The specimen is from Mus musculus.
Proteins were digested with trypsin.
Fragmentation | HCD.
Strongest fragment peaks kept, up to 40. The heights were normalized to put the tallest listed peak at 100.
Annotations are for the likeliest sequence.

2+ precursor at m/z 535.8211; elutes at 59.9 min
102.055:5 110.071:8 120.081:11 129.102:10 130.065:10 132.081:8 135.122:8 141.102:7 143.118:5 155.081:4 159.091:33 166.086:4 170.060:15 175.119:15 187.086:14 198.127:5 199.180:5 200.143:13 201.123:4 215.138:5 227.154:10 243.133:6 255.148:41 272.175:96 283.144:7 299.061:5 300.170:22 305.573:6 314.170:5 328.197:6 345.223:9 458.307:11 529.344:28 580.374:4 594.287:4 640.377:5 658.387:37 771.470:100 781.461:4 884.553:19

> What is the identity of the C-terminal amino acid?
Arginine, written R.

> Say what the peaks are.
y1 +R (175.119) | y3 +GI (345.223) | y4 +L (458.307) | y5 +A (529.344) | y6 +E (658.387) | y7 +I (771.470) | y8 +I (884.553) | b2 +WI (300.170) | y3-17 (328.197) | y6-18 (640.377) | a2 (272.175) | IE-28 internal (215.138) | IE internal (243.133) | IEA internal (314.170) | Imm-E (102.055) | Imm-W (159.091)

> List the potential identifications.
WIIEALGIR, very strong, 99%